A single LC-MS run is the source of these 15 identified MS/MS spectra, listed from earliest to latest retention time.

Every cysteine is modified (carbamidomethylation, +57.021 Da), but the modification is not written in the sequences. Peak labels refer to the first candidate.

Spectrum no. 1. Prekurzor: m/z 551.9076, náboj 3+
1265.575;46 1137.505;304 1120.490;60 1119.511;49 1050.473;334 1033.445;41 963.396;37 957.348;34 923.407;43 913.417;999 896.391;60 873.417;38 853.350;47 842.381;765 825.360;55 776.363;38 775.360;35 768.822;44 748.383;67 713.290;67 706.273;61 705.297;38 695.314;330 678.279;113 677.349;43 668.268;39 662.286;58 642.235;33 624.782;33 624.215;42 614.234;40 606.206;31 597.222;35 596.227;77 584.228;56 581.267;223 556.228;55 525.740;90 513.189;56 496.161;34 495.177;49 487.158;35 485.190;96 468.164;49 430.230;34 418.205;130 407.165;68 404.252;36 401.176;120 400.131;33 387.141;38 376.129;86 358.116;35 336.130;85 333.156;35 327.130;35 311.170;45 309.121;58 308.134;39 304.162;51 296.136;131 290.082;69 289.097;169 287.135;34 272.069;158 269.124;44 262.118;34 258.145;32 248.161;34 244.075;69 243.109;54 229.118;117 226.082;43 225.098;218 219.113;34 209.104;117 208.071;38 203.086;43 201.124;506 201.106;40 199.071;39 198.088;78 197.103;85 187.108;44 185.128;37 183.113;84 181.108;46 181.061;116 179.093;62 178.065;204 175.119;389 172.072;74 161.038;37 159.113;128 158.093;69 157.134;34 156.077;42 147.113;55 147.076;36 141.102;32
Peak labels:
m/z 158.093: y1-NH3
m/z 175.119: y1
m/z 181.108: internal HA-CO
m/z 197.103: internal SH-CO
m/z 201.124: a2
m/z 209.104: internal HA
m/z 219.113: internal AF
m/z 225.098: internal SH
m/z 229.118: b2
m/z 262.118: internal FN
m/z 272.069: internal EC-H2O
m/z 287.135: y2-NH3
m/z 289.097: internal CQ
m/z 290.082: internal EC
m/z 296.136: internal SHA
m/z 304.162: y2
m/z 333.156: internal AFN
m/z 358.116: internal CQS-H2O
m/z 376.129: internal CQS
m/z 401.176: y3-NH3
m/z 418.205: y3
m/z 513.189: internal CQSH
m/z 525.740: y8²⁺
m/z 581.267: y4
m/z 678.279: y5-NH3
m/z 695.314: y5
m/z 768.822: y12-H2O²⁺
m/z 825.360: y6-NH3
m/z 842.381: y6
m/z 896.391: y7-NH3
m/z 913.417: y7
m/z 1033.445: y8-NH3
m/z 1050.473: y8
m/z 1120.490: y9-NH3
m/z 1137.505: y9
m/z 1265.575: y10
Possible sequences:
* VECQSHAFNYNER - 99%
PTMs: only the fixed ones | Theoretical neutral mass: 1652.7002 Da | Share of listed intensity explained: 65% | Species: Madurella mycetomatis | Stretches of unproven order: V1-E2

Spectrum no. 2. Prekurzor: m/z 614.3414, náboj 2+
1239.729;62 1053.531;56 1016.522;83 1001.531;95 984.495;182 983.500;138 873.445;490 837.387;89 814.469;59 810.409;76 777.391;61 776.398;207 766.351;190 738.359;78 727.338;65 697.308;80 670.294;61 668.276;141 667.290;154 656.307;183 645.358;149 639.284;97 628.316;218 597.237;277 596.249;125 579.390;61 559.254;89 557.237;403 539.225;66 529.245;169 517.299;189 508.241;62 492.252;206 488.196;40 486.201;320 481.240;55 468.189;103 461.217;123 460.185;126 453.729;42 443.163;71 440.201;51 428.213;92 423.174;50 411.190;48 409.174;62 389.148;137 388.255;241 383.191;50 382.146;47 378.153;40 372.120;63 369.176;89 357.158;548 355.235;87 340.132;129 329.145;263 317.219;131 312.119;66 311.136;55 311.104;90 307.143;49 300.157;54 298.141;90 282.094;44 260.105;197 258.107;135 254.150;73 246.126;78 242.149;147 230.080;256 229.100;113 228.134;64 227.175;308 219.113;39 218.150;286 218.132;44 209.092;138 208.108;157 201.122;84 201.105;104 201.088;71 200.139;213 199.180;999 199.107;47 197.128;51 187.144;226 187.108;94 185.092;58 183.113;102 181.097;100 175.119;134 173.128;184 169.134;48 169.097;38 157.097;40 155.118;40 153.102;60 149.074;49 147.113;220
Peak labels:
m/z 147.113: y1
m/z 199.180: a2
m/z 200.139: y2-H2O
m/z 201.122: y2-NH3
m/z 218.150: y2
m/z 227.175: b2
m/z 242.149: internal AVA
m/z 300.157: internal EAV
m/z 311.136: internal QEA-H2O
m/z 317.219: y3
m/z 329.145: internal QEA
m/z 355.235: b3
m/z 357.158: internal QPM
m/z 388.255: y4
m/z 389.148: internal MQE
m/z 428.213: internal QEAV
m/z 460.185: internal MQEA
m/z 486.201: internal PMQE
m/z 492.252: y9-H2O²⁺
m/z 517.299: y5
m/z 557.237: internal PMQEA
m/z 645.358: y6
m/z 656.307: internal PMQEAV
m/z 776.398: y7
m/z 873.445: y8
m/z 983.500: y9-H2O
Possible sequences:
* LIQPMQEAVAK - 99%
PTMs: none | Theoretical neutral mass: 1226.6693 Da | Share of listed intensity explained: 48% | Species: Madurella mycetomatis | Stretches of unproven order: none

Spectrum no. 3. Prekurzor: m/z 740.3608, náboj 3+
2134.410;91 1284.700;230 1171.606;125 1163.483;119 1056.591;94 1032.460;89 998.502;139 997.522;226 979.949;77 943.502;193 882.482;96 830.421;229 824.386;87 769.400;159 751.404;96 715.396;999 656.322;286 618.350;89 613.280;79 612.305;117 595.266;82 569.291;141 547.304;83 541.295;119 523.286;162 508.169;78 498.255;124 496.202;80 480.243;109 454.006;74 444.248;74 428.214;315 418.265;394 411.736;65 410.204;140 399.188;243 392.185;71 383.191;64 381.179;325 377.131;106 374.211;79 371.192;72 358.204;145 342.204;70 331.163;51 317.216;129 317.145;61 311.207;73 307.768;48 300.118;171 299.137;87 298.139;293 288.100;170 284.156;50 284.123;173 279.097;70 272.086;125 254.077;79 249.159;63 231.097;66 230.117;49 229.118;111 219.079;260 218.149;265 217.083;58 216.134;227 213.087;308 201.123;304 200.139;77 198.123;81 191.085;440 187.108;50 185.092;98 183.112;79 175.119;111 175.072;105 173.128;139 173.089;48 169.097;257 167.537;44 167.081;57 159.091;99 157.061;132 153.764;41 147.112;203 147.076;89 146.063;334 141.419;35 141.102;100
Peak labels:
m/z 147.112: y1
m/z 191.085: a2
m/z 200.139: y2-H2O
m/z 201.123: y2-NH3
m/z 218.149: y2
m/z 219.079: b2
m/z 284.123: internal DPA
m/z 288.100: b3-H2O
m/z 298.139: internal PAE
m/z 300.118: internal SDP
m/z 317.216: y3
m/z 358.204: y7²⁺
m/z 377.131: internal SSSD
m/z 399.188: internal PAET
m/z 418.265: y4
m/z 428.214: internal PDSK
m/z 498.255: internal PAETV
m/z 508.169: b5
m/z 541.295: internal PDSKI
m/z 547.304: y5
m/z 569.291: internal PAETVA
m/z 618.350: y6
m/z 656.322: internal PDSKID
m/z 715.396: y7
m/z 830.421: y8
m/z 943.502: y9
m/z 1056.591: y10
m/z 1163.483: b11
m/z 1284.700: y12
Possible sequences:
* MSSSDPDSKIDLLDPAETVAK - 99%
PTMs: none | Theoretical neutral mass: 2218.0675 Da | Share of listed intensity explained: 51% | Species: Madurella mycetomatis | Stretches of unproven order: M1-S2, S3-D5, P6-K9, I10-D11

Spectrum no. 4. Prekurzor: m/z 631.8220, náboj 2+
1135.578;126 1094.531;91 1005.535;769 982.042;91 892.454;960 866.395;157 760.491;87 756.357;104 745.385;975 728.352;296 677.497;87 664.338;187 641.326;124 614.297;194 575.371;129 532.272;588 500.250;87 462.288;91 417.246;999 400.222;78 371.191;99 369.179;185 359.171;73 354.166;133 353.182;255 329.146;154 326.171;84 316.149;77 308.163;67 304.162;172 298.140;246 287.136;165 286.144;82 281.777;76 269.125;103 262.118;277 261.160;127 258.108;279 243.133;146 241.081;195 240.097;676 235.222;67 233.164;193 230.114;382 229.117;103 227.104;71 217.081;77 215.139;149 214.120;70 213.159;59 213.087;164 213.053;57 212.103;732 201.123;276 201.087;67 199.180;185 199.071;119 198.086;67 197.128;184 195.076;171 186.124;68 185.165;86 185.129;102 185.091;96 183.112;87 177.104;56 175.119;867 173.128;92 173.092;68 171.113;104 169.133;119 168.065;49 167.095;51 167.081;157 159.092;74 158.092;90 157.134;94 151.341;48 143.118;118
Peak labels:
m/z 158.092: y1-NH3
m/z 175.119: y1
m/z 186.124: internal NV-CO
m/z 201.123: internal DI-CO
m/z 214.120: internal NV
m/z 215.139: internal EL-CO
m/z 229.117: internal DI
m/z 230.114: a2
m/z 233.164: internal LF-CO
m/z 240.097: b2-H2O
m/z 241.081: b2-NH3
m/z 243.133: internal EL
m/z 258.108: b2
m/z 261.160: internal LF
m/z 262.118: internal FN
m/z 287.136: y2-NH3
m/z 304.162: y2
m/z 329.146: internal NVD
m/z 353.182: b3-H2O
m/z 354.166: b3-NH3
m/z 371.191: b3
m/z 400.222: y3-NH3
m/z 417.246: y3
m/z 500.250: b4-H2O
m/z 532.272: y4
m/z 614.297: b5-H2O
m/z 728.352: y6-NH3
m/z 745.385: y6
m/z 892.454: y7
m/z 1005.535: y8
Possible sequences:
* QELFNVDIER - 99%
PTMs: none | Theoretical neutral mass: 1261.6303 Da | Share of listed intensity explained: 63% | Species: Madurella mycetomatis | Stretches of unproven order: Q1-E2, N5-V6

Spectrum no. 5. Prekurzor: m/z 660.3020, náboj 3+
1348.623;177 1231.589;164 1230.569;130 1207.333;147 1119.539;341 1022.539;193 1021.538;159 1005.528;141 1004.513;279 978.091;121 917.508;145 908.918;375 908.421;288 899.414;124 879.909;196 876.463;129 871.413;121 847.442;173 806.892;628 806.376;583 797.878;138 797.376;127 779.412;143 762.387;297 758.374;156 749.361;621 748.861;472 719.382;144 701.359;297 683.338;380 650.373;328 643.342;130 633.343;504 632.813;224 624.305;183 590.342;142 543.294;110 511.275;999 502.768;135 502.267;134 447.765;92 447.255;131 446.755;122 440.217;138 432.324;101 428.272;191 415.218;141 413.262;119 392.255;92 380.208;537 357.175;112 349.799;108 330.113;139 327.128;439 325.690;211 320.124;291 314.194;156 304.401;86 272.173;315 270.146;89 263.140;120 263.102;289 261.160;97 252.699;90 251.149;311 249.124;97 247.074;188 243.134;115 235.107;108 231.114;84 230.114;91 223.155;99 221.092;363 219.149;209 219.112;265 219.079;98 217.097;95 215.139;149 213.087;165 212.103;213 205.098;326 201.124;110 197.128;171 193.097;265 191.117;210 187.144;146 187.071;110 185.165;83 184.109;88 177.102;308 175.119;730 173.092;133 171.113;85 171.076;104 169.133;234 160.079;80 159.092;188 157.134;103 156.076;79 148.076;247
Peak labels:
m/z 175.119: y1
m/z 193.097: a2
m/z 221.092: b2
m/z 314.194: y2-NH3
m/z 320.124: internal GFD
m/z 325.690: y5²⁺
m/z 413.262: y3-NH3
m/z 446.755: y7²⁺
m/z 447.255: y7²⁺ 13C
m/z 502.267: y8-H2O²⁺
m/z 502.768: y8-H2O²⁺ 13C
m/z 511.275: y8²⁺
m/z 624.305: y10-NH3²⁺
m/z 632.813: y10²⁺
m/z 633.343: y5-NH3
m/z 650.373: y5
m/z 683.338: y11²⁺
m/z 748.861: y12²⁺
m/z 749.361: y12²⁺ 13C
m/z 762.387: y6-NH3
m/z 779.412: y6
m/z 797.376: y13-H2O²⁺
m/z 797.878: y13-H2O²⁺ 13C
m/z 806.376: y13²⁺
m/z 879.909: y14²⁺
m/z 899.414: y15-H2O²⁺
m/z 908.421: y15²⁺
m/z 908.918: y15²⁺ 13C
m/z 1004.513: y8-NH3
m/z 1021.538: y8
m/z 1022.539: y8 13C
m/z 1119.539: y9-NH3
Possible sequences:
* YGFDMTQDELEGYVRR - 99%
PTMs: none | Theoretical neutral mass: 1977.8891 Da | Share of listed intensity explained: 46% | Species: Madurella mycetomatis | Stretches of unproven order: Q7-D8, G12-R15

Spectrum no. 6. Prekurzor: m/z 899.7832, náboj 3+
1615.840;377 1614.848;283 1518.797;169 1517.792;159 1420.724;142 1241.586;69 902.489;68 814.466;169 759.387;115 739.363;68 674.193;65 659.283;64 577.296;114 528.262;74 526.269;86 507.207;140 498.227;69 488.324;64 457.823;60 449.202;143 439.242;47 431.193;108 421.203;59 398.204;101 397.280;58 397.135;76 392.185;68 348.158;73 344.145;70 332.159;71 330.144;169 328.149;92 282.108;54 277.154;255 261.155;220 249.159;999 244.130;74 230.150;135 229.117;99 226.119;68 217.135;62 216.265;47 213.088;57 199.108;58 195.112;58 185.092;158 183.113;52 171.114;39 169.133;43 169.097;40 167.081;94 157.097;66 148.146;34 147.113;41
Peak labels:
m/z 147.113: y1
m/z 157.097: internal PS-CO
m/z 167.081: internal PS-H2O
m/z 171.114: internal PT-CO
m/z 185.092: internal PS
m/z 195.112: internal PP
m/z 199.108: internal PT
m/z 213.088: internal DP
m/z 229.117: internal LD
m/z 230.150: internal TK
m/z 244.130: y2-NH3
m/z 249.159: a2
m/z 261.155: y2
m/z 277.154: b2
m/z 328.149: internal PTE
m/z 332.159: internal PFS
m/z 344.145: internal LDD
m/z 392.185: b3
m/z 449.202: internal PSYT
m/z 507.207: b4
m/z 526.269: internal PPPFS
m/z 577.296: internal PSYTK
m/z 759.387: y14²⁺
m/z 814.466: y7
m/z 1420.724: y13
m/z 1517.792: y14
m/z 1518.797: y14 13C
m/z 1614.848: y15
m/z 1615.840: y15 13C
Possible sequences:
* YLDDPSYTKPPPFSSTSPTELLNK - 90%
PTMs: none | Theoretical neutral mass: 2696.3221 Da | Share of listed intensity explained: 73% | Species: Madurella mycetomatis | Stretches of unproven order: Y1-L2, P5-K9, P12-S17, P18-L22

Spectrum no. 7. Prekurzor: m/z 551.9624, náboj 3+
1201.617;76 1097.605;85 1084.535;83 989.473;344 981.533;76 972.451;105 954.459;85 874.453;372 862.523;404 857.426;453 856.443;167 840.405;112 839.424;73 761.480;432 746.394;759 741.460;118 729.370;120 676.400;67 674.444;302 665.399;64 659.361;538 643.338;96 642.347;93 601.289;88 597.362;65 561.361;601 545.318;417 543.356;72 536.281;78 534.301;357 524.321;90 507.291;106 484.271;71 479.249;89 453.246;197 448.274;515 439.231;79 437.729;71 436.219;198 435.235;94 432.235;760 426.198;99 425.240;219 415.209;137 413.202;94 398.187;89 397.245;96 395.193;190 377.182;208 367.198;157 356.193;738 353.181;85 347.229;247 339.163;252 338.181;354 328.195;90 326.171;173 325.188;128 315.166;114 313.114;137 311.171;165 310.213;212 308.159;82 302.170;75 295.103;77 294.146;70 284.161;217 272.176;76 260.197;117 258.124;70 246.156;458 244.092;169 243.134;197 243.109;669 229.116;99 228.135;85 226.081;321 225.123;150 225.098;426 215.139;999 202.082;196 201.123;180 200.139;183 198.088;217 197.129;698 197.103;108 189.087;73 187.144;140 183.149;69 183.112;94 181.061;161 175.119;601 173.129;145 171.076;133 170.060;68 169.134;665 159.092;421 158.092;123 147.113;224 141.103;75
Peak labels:
m/z 158.092: y1-NH3
m/z 159.092: imm(W)
m/z 169.134: internal PV-CO
m/z 175.119: y1
m/z 197.129: internal PV
m/z 200.139: internal NL-CO
m/z 201.123: internal ID-CO
m/z 202.082: internal SN
m/z 225.098: b2-H2O
m/z 226.081: b2-NH3
m/z 228.135: internal NL
m/z 229.116: internal ID
m/z 243.109: b2
m/z 244.092: internal DQ
m/z 246.156: y2
m/z 258.124: internal WA
m/z 310.213: internal LPV
m/z 315.166: internal SNL
m/z 325.188: internal NLP
m/z 328.195: a3
m/z 338.181: b3-H2O
m/z 339.163: b3-NH3
m/z 356.193: b3
m/z 415.209: y3-NH3
m/z 425.240: internal PVID
m/z 432.235: y3
m/z 435.235: b4-H2O
m/z 436.219: b4-NH3
m/z 437.729: y7²⁺
m/z 453.246: b4
m/z 534.301: b5-H2O
m/z 545.318: y4
m/z 659.361: y5
m/z 665.399: b6
m/z 729.370: y6-NH3
m/z 746.394: y6
m/z 856.443: y7-H2O
m/z 857.426: y7-NH3
m/z 874.453: y7
m/z 972.451: y8-NH3
m/z 989.473: y8
Possible sequences:
* QNLPVIDQSNLWAR - 99%
PTMs: none | Theoretical neutral mass: 1652.8635 Da | Share of listed intensity explained: 58% | Species: Madurella mycetomatis | Stretches of unproven order: Q1-N2, V5-I6
Probable co-eluting peptide: ELTSLLTSLK (2+), giving y1 147.113, b2 243.134, y2 260.197, y3 347.229, y4 448.274, y5 561.361, y6 674.444, y7 761.480, y8 862.523

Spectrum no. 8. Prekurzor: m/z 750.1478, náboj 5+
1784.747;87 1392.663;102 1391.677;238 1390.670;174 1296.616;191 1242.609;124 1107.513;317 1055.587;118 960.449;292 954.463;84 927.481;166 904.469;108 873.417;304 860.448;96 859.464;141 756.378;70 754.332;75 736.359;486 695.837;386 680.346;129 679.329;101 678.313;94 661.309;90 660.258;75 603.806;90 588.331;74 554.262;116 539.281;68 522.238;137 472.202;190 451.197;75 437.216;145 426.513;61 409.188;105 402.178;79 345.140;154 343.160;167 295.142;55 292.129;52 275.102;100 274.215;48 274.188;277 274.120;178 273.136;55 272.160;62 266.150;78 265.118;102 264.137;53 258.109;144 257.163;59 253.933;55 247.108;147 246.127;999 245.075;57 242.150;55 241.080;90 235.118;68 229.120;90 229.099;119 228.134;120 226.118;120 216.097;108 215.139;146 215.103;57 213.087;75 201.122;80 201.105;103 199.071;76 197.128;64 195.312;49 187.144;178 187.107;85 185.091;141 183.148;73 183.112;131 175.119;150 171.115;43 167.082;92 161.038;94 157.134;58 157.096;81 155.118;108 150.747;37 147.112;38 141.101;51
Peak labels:
m/z 175.119: y1
m/z 246.127: a2
m/z 257.163: y2-NH3
m/z 274.120: b2
m/z 274.188: y2
m/z 343.160: internal NLD
m/z 402.178: b3
m/z 437.216: y7²⁺
m/z 554.262: y9²⁺
m/z 678.313: internal PLQSDH
m/z 695.837: y12²⁺
m/z 736.359: y6
m/z 873.417: y7
m/z 960.449: y8
m/z 1107.513: y9
m/z 1390.670: y12
m/z 1391.677: y12 13C
Possible sequences:
* CLQYEETHPLQSDHYLNLDPSVFSHGEFEVR - 90%
PTMs: only the fixed ones | Theoretical neutral mass: 3745.7107 Da | Share of listed intensity explained: 41% | Species: Madurella mycetomatis | Stretches of unproven order: C1-L2, Y4-D19, P20-V22, G26-E29

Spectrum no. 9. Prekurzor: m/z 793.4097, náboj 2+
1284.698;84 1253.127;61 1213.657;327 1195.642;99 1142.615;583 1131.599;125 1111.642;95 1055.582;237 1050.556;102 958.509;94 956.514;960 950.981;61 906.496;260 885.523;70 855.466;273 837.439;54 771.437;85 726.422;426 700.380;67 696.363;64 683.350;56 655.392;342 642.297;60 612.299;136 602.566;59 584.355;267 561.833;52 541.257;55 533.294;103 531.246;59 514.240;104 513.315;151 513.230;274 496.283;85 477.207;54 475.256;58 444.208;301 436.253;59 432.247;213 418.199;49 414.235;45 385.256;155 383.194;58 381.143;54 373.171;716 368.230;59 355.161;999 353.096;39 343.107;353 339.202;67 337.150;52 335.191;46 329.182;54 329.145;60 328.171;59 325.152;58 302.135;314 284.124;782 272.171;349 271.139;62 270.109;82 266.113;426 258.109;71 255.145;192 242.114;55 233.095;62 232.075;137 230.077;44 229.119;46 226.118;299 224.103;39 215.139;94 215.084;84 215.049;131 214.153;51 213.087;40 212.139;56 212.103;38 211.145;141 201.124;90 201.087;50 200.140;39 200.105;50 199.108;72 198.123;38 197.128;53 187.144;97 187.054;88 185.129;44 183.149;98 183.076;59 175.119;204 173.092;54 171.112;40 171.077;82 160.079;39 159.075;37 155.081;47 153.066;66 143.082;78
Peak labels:
m/z 143.082: internal AA
m/z 159.075: internal AS
m/z 173.092: a2
m/z 175.119: y1
m/z 183.076: b2-H2O
m/z 183.149: internal LP-CO
m/z 200.105: internal AQ
m/z 201.087: b2
m/z 201.124: internal VT
m/z 211.145: internal LP
m/z 255.145: y2-NH3
m/z 271.139: internal AAQ
m/z 272.171: y2
m/z 284.124: b3-H2O
m/z 302.135: b3
m/z 329.182: internal AASV
m/z 339.202: internal QLP
m/z 355.161: b4-H2O
m/z 368.230: y3-NH3
m/z 373.171: b4
m/z 385.256: y3
m/z 444.208: b5
m/z 496.283: y4-NH3
m/z 513.230: b6-H2O
m/z 513.315: y4
m/z 531.246: b6
m/z 584.355: y5
m/z 612.299: b7-H2O
m/z 655.392: y6
m/z 726.422: y7
m/z 855.466: y8
m/z 956.514: y9
m/z 1055.582: y10
m/z 1142.615: y11
m/z 1195.642: y12-H2O
m/z 1213.657: y12
m/z 1284.698: y13
Possible sequences:
* (ac)-ASTAASVTEAAAQLPR - 99%
PTMs: acetylation on the N-terminus | Theoretical neutral mass: 1584.8107 Da | Share of listed intensity explained: 63% | Species: Madurella mycetomatis | Stretches of unproven order: A1-S2

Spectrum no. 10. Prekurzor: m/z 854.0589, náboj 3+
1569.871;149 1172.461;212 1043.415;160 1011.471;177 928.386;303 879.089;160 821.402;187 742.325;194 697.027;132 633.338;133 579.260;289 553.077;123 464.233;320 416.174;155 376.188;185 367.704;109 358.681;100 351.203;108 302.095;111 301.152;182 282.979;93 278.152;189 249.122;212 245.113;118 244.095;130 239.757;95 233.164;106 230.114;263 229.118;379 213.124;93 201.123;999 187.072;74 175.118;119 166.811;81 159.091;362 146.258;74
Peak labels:
m/z 159.091: imm(W)
m/z 187.072: internal EG
m/z 201.123: a2
m/z 229.118: b2
m/z 230.114: internal TQ
m/z 244.095: internal EGG
m/z 249.122: internal FT
m/z 278.152: y2
m/z 301.152: internal TQA
m/z 376.188: b3
m/z 464.233: y3
m/z 579.260: y4
m/z 742.325: y5
m/z 928.386: y7
m/z 1043.415: y8
m/z 1172.461: y9
Possible sequences:
* DLFTQALKEEGGVEDGEYDWMK - 90%
PTMs: none | Theoretical neutral mass: 2559.1475 Da | Share of listed intensity explained: 65% | Species: Madurella mycetomatis | Stretches of unproven order: D1-L2, T4-V13, G16-E17, M21-K22

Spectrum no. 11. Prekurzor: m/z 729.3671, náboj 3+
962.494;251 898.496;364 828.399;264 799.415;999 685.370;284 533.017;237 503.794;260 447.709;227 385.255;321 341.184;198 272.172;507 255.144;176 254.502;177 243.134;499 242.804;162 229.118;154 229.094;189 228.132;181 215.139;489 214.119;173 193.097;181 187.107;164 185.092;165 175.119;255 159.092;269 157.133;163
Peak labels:
m/z 159.092: imm(W)
m/z 175.119: y1
m/z 214.119: internal VN
m/z 215.139: a2
m/z 229.094: internal NN
m/z 229.118: internal DL
m/z 243.134: b2
m/z 255.144: y2-NH3
m/z 272.172: y2
m/z 341.184: internal PDK
m/z 385.255: y3
m/z 685.370: y5
m/z 799.415: y6
m/z 898.496: y7
Possible sequences:
* IETPDKDLDNFVNNWLPR - 90%
PTMs: none | Theoretical neutral mass: 2185.0804 Da | Share of listed intensity explained: 67% | Species: Madurella mycetomatis | Stretches of unproven order: I1-E2, T3-F11, N14-W15

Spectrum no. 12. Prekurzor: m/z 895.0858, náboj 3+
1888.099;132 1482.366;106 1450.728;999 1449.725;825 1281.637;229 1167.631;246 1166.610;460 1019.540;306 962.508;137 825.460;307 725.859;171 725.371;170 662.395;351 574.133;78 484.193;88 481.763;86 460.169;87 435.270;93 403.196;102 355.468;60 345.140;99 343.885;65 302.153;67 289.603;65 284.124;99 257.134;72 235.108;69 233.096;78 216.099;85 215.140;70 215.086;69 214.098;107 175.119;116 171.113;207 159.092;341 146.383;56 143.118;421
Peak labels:
m/z 143.118: a2
m/z 159.092: imm(W)
m/z 171.113: b2
m/z 175.119: y1
m/z 215.086: internal MT-H2O
m/z 216.099: internal SQ
m/z 233.096: internal MT
m/z 284.124: internal PAD
m/z 302.153: b3
m/z 345.140: internal SQE
m/z 403.196: b4
m/z 435.270: y3
m/z 460.169: internal DSQE
m/z 481.763: y8²⁺
m/z 662.395: y6
m/z 725.371: y13²⁺
m/z 825.460: y7
m/z 1019.540: y9
m/z 1166.610: y10
m/z 1281.637: y11
m/z 1449.725: y13
m/z 1450.728: y13 13C
Possible sequences:
* AVMTDSQEWWPADFGHYGGLFIR - 99%
PTMs: none | Theoretical neutral mass: 2682.2325 Da | Share of listed intensity explained: 79% | Species: Madurella mycetomatis | Stretches of unproven order: A1-V2, D5-W10, P11-A12, G18-L20, F21-I22

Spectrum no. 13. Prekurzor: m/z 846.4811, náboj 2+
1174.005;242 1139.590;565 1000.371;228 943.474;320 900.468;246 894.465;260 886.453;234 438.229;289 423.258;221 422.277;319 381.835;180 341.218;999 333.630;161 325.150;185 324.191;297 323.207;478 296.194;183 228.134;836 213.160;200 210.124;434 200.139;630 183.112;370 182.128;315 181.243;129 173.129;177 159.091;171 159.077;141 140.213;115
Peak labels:
m/z 200.139: a2
m/z 210.124: b2-H2O
m/z 213.160: internal VI
m/z 228.134: b2
m/z 323.207: b3-H2O
m/z 324.191: b3-NH3
m/z 341.218: b3
m/z 422.277: b4-H2O
m/z 423.258: b4-NH3
m/z 438.229: y4
m/z 886.453: y8
m/z 943.474: y9
m/z 1139.590: y11
Possible sequences:
* QVIVIPVGMGFLGYAK - 90%
PTMs: none | Theoretical neutral mass: 1690.9480 Da | Share of listed intensity explained: 65% | Species: Madurella mycetomatis | Stretches of unproven order: Q1-V2, V4-I5, P6-V7, M9-L12, G13-K16

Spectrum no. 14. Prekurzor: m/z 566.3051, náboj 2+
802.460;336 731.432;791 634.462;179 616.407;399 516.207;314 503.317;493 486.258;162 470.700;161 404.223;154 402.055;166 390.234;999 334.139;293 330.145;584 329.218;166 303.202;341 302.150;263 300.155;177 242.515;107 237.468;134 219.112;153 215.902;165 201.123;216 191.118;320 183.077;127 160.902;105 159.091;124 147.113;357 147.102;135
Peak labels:
m/z 147.113: y1
m/z 183.077: b2
m/z 191.118: internal AF-CO
m/z 201.123: internal LS
m/z 219.112: internal AF
m/z 300.155: internal ADL
m/z 302.150: a3
m/z 303.202: y3
m/z 330.145: b3
m/z 334.139: internal FAD
m/z 390.234: y4
m/z 503.317: y5
m/z 516.207: b5
m/z 616.407: y6
m/z 731.432: y7
m/z 802.460: y8
Possible sequences:
* (pyro)-QAFADLLSGVK - 99%
PTMs: cyclisation to pyroglutamate on the N-terminus | Theoretical neutral mass: 1130.5972 Da | Share of listed intensity explained: 78% | Species: Madurella mycetomatis | Stretches of unproven order: Q1-A2, G9-V10

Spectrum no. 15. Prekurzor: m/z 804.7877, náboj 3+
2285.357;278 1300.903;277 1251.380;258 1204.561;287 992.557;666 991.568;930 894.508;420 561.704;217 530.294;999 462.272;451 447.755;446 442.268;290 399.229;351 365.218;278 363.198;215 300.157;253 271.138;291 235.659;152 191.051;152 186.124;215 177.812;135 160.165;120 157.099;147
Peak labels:
m/z 157.099: b2
m/z 186.124: y2-H2O
m/z 271.138: b3
m/z 300.157: internal DAL
m/z 365.218: internal PPAV
m/z 399.229: y8²⁺
m/z 447.755: y9²⁺
m/z 462.272: internal PPPAV
m/z 530.294: y5
m/z 894.508: y9
m/z 991.568: y10
Possible sequences:
* GVNVDALIEAGVAVLPPPAVPTQGK - 90%
PTMs: none | Theoretical neutral mass: 2411.3424 Da | Share of listed intensity explained: 61% | Species: Madurella mycetomatis | Stretches of unproven order: G1-V2, V4-L15, P18-V20, P21-K25

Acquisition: Sample origin: Madurella mycetomatis. Mycelia grown 7 days in iron-deplete medium, ground in liquid nitrogen, SDS lysis, FASP tryptic digest; 250 ng peptides on Dionex RSLCnano with Q Exactive, 2 h 13 min gradient, Top15 DDA; Proteome Discoverer search. Experimental condition: strain: MM55; material: mycelia; treatment: iron limitation; time: 7 days; medium: iron-deplete yeast nitrogen base with glucose and glutamine, pH 6.5; extract: SDS lysate, FASP tryptic digest. Proteolysis: trypsin. Setup: Q Exactive, HCD.